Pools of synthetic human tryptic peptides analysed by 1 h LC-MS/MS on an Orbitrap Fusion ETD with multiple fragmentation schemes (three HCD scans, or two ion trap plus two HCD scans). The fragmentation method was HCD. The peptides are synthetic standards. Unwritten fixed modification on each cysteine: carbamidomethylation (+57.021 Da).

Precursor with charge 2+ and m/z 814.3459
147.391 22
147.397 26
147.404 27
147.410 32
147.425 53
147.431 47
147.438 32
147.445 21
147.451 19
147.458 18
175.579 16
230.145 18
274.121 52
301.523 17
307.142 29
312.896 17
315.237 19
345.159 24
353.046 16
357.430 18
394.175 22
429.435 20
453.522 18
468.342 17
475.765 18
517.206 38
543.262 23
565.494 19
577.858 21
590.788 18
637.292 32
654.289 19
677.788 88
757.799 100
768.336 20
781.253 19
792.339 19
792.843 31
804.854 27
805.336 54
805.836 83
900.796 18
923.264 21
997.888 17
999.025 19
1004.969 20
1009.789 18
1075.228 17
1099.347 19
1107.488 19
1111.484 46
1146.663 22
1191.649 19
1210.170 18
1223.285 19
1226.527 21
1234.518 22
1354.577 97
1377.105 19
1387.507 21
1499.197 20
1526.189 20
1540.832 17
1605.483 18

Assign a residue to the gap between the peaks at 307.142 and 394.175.
A residue mass of 87.032, that of serine (S), matches the observed gap of 87.033.

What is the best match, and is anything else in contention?
ICAGDTQNMKDSCK
Reliability: near certain

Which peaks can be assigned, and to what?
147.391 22 ?
147.397 26 ?
147.404 27 ?
147.410 32 ?
147.425 53 ?
147.431 47 ?
147.438 32 ?
147.445 21 ?
147.451 19 ?
147.458 18 ?
175.579 16 ?
230.145 18 ?
274.121 52 b2
301.523 17 ?
307.142 29 y2
312.896 17 ?
315.237 19 ?
345.159 24 b3
353.046 16 ?
357.430 18 ?
394.175 22 y3
429.435 20 ?
453.522 18 ?
468.342 17 ?
475.765 18 ?
517.206 38 b5
543.262 23 ?
565.494 19 ?
577.858 21 ?
590.788 18 ?
637.292 32 y5
654.289 19 ?
677.788 88 y12++
757.799 100 y13++
768.336 20 y6
781.253 19 ?
792.339 19 ?
792.843 31 ?
804.854 27 ?
805.336 54 prec-H2O++
805.836 83 prec-NH3++
900.796 18 ?
923.264 21 ?
997.888 17 ?
999.025 19 ?
1004.969 20 ?
1009.789 18 ?
1075.228 17 ?
1099.347 19 ?
1107.488 19 ?
1111.484 46 y9
1146.663 22 ?
1191.649 19 ?
1210.170 18 ?
1223.285 19 ?
1226.527 21 ?
1234.518 22 b11
1354.577 97 y12
1377.105 19 ?
1387.507 21 ?
1499.197 20 ?
1526.189 20 ?
1540.832 17 ?
1605.483 18 ?

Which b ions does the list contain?
b2, b3, b5 and b11.

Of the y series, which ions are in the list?
y2, y3, y5, y6, y9, y12 and y13.